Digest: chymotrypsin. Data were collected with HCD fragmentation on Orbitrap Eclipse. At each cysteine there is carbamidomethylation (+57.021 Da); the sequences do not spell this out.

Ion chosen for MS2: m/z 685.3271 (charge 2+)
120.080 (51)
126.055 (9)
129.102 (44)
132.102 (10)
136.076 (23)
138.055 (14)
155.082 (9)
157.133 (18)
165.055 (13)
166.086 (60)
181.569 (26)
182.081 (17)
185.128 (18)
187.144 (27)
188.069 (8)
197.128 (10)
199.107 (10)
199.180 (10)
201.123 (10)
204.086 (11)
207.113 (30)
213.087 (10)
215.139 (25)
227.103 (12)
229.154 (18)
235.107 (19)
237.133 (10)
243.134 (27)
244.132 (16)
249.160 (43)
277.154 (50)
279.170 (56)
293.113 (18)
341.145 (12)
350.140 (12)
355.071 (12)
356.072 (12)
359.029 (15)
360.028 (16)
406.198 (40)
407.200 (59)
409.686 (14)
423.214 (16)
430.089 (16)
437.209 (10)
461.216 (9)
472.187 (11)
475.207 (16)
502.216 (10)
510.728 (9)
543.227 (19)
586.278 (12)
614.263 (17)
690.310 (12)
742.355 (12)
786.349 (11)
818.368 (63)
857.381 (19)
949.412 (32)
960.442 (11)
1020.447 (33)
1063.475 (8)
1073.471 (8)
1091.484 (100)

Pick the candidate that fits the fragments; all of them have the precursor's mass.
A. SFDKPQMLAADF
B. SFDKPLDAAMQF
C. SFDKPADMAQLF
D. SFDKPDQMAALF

Choose D, SFDKPDQMAALF. Matched b and y ion counts: 3 for A, 3 for B, 5 for C and 11 for D.

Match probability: 99%
Peak labels: 166.086: y1; 279.170: y2; 235.107: b2; 690.310: b6; 818.368: b7; 409.686: b7++; 949.412: b8; 475.207: b8++; 1020.447: b9; 510.728: b9++; 1091.484: b10; 502.216: b9-NH3++; 1073.471: b10-H2O; 207.113: a2; 341.145: int(PDQ); 472.187: int(PDQM); 543.227: int(PDQMA); 614.263: int(PDQMAA); 120.080: F immonium